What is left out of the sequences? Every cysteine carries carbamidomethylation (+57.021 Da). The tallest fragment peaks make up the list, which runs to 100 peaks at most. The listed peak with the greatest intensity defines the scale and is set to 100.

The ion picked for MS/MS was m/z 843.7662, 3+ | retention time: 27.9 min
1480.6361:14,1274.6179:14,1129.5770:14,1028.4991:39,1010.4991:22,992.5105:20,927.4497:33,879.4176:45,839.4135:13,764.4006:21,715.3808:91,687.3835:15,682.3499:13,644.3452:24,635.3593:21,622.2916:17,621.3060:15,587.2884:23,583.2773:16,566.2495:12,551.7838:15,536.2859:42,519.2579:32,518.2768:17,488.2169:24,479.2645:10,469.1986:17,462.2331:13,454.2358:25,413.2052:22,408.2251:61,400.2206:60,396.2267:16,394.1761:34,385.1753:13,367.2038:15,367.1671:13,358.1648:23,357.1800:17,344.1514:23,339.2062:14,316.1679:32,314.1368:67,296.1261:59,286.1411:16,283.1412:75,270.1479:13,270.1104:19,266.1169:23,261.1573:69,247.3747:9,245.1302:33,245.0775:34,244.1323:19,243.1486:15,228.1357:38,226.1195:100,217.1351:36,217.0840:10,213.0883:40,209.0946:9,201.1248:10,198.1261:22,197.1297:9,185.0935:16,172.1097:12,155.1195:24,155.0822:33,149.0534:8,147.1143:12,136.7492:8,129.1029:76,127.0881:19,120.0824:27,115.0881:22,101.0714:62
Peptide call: KVGDPFAPDTVQGPQIDEVQFNK
Assignment confidence: confident, 99%
Monoisotopic mass: 2528.2547 Da; Intensity explained: 60%; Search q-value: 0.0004; Order not fixed by the main ion series: K1-D4, P5-F6, P8-D9, V11-Q12, G13-Q15
Assigned peaks: b7 = 715.3808; y1-H2O = 129.1029; int QGP = 283.1412; y2 = 261.1573; int PDT = 314.1368; immonium Q = 101.0714; y3 = 408.2251; b4 = 400.2206; int PDT-H2O = 296.1261; y7 = 879.4176; y4 = 536.2859; b10 = 1028.4991; b9 = 927.4497; y4-NH3 = 519.2579; int PFA = 316.1679; immonium F = 120.0824; b6 = 644.3452; int IDE = 358.1648; int PDTV = 413.2052; b10-H2O = 1010.4991; y5 = 635.3593; y6 = 764.4006; y8 = 992.5105; y2-NH3 = 244.1323; int GDP = 270.1104; y4-H2O = 518.2768; int QID = 357.1800; int PQIDE = 583.2773; int GPQI = 396.2267; y2-H2O = 243.1486; a7 = 687.3835; y9-H2O²⁺ = 551.7838; int PQI = 339.2062; y11 = 1274.6179; int APDT = 385.1753; y1 = 147.1143; b5-H2O = 479.2645

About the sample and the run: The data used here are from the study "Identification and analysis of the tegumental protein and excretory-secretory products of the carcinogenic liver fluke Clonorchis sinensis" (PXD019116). Species listed for the study: Rattus norvegicus and Clonorchis sinensis. Experimental condition: time: adult stage. The sample was digested using trypsin. MS/MS acquired on LTQ Orbitrap Elite.